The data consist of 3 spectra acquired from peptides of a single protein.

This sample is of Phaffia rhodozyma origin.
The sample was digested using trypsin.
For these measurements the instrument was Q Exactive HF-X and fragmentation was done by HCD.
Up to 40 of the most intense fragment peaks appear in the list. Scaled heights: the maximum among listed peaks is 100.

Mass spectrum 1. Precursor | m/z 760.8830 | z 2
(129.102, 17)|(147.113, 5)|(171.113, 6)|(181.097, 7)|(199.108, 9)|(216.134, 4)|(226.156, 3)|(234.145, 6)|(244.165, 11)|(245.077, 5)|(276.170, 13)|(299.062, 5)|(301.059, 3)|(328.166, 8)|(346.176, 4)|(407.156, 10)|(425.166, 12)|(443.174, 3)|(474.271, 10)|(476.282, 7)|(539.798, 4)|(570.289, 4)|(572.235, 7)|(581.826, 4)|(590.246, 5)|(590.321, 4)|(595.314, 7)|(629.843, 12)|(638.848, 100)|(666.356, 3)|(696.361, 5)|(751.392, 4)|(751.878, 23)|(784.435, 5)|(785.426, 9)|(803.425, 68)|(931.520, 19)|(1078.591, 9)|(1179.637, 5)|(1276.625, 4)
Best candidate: EDPTFKPTEK[+114.0429]SK (confidence 99%)
Peak assignments: 147.113 (y1), 234.145 (y2), 476.282 (y3), 803.425 (y6), 931.520 (y7), 1078.591 (y8), 539.798 (y8++), 1179.637 (y9), 590.321 (y9++), 638.848 (y10++), 696.361 (y11++), 245.077 (b2), 443.174 (b4), 590.246 (b5), 129.102 (y1-H2O), 216.134 (y2-H2O), 629.843 (y10-H2O++), 425.166 (b4-H2O), 572.235 (b5-H2O), 751.878 (precursor-H2O++), 171.113 (int. PT-CO), 181.097 (int. PT-H2O), 199.108 (int. PT), 226.156 (int. KP), 276.170 (int. FK), 328.166 (int. PTF-H2O), 346.176 (int. PTF), 474.271 (int. PTFK), 570.289 (int. PTEK[+114.0429])

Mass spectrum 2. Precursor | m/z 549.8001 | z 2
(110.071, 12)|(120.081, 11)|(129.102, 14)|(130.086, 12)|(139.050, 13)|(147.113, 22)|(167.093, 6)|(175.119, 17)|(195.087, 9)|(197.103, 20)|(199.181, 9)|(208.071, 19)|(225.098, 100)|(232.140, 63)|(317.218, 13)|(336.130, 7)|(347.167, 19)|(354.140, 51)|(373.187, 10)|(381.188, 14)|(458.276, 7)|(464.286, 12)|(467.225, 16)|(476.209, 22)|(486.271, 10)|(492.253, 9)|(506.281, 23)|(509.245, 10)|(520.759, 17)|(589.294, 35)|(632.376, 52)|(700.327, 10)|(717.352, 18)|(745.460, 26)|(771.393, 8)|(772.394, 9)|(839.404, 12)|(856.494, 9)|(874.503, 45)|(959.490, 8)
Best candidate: SHELPAFGIK (confidence 99%)
Peak assignments: 147.113 (y1), 317.218 (y3), 464.286 (y4), 632.376 (y6), 745.460 (y7), 874.503 (y8), 506.281 (y9++), 225.098 (b2), 354.140 (b3), 467.225 (b4), 839.404 (b8), 129.102 (y1-H2O), 130.086 (y1-NH3), 856.494 (y8-H2O), 336.130 (b3-H2O), 197.103 (a2), 373.187 (int. PAFG), 486.271 (int. PAFGI), 110.071 (Imm-H), 120.081 (Imm-F)

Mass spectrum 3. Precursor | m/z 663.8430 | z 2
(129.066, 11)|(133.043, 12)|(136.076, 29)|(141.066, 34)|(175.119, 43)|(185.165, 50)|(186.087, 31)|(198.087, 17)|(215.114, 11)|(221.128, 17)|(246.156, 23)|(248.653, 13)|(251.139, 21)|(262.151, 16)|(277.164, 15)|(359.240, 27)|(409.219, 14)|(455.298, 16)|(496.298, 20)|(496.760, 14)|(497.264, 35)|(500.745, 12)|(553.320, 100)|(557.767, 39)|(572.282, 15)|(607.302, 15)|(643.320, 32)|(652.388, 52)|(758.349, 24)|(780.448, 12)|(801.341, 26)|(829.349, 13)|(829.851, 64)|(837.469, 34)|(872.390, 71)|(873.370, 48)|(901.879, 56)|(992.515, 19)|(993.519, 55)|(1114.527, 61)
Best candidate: LVK[+114.0429]NDAYFSR (confidence 99%)
Peak assignments: 175.119 (y1), 262.151 (y2), 409.219 (y3), 572.282 (y4), 643.320 (y5), 758.349 (y6), 872.390 (y7), 1114.527 (y8), 557.767 (y8++), 607.302 (y9++), 455.298 (b3), 185.165 (a2), 136.076 (Imm-Y)

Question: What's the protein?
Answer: 60s ribosomal protein l5 (A0A0F7SHW7).

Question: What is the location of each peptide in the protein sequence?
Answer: LVKNDAYFSR (6-15), SHELPAFGIK (80-89), EDPTFKPTEKSK (251-262).

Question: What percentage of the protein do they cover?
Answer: 32 of 312 amino acid residues (10%).